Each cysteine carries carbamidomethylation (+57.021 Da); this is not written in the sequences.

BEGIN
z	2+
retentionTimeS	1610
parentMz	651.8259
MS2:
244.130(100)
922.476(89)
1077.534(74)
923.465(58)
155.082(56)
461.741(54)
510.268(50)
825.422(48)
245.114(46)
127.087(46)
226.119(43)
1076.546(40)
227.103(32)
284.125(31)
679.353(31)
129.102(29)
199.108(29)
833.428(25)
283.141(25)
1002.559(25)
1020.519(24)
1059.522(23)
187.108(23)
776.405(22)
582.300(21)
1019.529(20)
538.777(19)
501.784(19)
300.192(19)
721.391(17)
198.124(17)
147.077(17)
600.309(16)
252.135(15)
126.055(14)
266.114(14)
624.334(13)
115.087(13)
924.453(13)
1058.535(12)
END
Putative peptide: PQ[+0.9840]GPPPQGGNKPQ
Posterior probability: 80%
Other candidates: PQGPPPQGGNKPQ isolated at M+1 (prob. 20%)
Measured neutral mass: 1301.637 Da
Annotated peaks, assuming the first: 127.087 -> internal GP-CO | 147.077 -> y1 | 155.082 -> internal GP | 199.108 -> a2 | 226.119 -> y2-H2O | 227.103 -> b2 | 244.130 -> y2 | 252.135 -> internal GPP | 266.114 -> b3-H2O | 283.141 -> internal PQG | 284.125 -> b3 | 461.741 -> y9^2 | 510.268 -> y10^2 | 538.777 -> y11^2 | 582.300 -> internal PQGGNK | 600.309 -> y6 | 825.422 -> y8 | 922.476 -> y9 | 1019.529 -> y10 | 1059.522 -> b11 | 1076.546 -> y11

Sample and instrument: Material from Homo sapiens was analysed. Sample details: material: stimulated saliva; extract: LysC and trypsin digest; method: nano-LC C18 reversed phase, Q Exactive HF, top12 DDA HCD. Fragmentation by HCD.